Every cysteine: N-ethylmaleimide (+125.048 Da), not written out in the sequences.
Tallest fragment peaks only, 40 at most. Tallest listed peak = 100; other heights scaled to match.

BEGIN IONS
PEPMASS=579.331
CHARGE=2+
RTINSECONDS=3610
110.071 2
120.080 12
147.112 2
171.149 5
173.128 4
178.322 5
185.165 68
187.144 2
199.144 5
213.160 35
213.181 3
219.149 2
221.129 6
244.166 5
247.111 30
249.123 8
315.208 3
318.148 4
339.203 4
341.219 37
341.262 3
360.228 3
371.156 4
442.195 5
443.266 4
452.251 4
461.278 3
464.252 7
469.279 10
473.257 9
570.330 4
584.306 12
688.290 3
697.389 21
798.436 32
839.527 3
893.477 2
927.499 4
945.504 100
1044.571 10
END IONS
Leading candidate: IVFTLDQPPK
Match probability: 0.99
Modified residues: none; Chemical formula: C55H88N12O15; Measured neutral mass: 1156.647 Da; Residues the ladder does not order: none
Explained peaks:
m/z 147.112: y1
m/z 244.166: y2
m/z 341.219: y3
m/z 469.279: y4
m/z 584.306: y5
m/z 697.389: y6
m/z 798.436: y7
m/z 945.504: y8
m/z 473.257: y8^2
m/z 1044.571: y9
m/z 213.160: b2
m/z 360.228: b3
m/z 461.278: b4
m/z 452.251: y4-17
m/z 927.499: y8-18
m/z 464.252: y8-18^2
m/z 443.266: b4-18
m/z 185.165: a2
m/z 570.330: precursor-18^2
m/z 221.129: internal FT-28
m/z 249.123: internal FT
m/z 120.080: Imm-F

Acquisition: Species listed for the study: Yarrowia lipolytica and Rhodotorula toruloides. The sample was digested using trypsin. The fragments were produced by HCD.